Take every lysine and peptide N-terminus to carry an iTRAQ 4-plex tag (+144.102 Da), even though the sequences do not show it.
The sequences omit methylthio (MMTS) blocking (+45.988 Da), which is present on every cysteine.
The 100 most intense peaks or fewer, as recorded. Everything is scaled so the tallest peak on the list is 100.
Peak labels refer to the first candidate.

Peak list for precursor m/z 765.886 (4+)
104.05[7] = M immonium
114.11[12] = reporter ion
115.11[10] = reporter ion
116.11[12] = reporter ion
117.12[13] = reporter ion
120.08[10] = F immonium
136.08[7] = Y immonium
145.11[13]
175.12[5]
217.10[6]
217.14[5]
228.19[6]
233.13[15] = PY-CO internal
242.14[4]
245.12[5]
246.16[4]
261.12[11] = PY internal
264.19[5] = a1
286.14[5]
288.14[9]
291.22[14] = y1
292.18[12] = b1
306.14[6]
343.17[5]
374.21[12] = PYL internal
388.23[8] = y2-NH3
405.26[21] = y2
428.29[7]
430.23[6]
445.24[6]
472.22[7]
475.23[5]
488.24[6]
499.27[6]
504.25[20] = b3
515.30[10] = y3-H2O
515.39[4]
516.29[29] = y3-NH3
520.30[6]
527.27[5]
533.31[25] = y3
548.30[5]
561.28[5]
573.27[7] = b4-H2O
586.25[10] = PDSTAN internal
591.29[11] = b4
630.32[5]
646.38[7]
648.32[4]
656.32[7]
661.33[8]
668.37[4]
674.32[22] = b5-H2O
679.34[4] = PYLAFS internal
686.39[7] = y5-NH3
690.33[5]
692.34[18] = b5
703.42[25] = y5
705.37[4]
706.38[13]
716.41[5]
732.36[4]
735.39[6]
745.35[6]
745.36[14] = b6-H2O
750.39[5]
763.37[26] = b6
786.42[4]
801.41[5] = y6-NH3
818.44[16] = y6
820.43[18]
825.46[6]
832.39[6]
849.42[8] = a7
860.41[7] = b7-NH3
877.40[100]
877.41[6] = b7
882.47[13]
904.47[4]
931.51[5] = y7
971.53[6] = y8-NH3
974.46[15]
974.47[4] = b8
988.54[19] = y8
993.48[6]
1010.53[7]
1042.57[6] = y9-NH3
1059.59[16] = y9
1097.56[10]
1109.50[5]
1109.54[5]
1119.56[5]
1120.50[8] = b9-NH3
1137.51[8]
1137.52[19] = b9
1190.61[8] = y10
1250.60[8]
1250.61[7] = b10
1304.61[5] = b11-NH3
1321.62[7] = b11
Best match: FPDSTANPYLAFSAMLMAGLDGIQNK, probability 0.99
PTMs: only the fixed ones; Calculated mass: 3059.5340 Da; Intensity explained: 55%; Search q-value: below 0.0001; From protein: Glutamine synthetase (glnA, P07804); Protein positions: 360-385; Precursor neutral mass: 3059.515 Da

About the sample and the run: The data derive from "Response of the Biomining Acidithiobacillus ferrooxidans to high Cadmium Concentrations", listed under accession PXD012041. Sample: Acidithiobacillus ferrooxidans ATCC 53993. Conditions of this sample: strain: ATCC 53993; material: cells; itraq mix: control (114), adapted to 100 mM CdSO4 (115), 60 min shock in 75 mM CdSO4 (116). Proteolytic enzyme: trypsin. Acquisition instrument: TripleTOF 5600.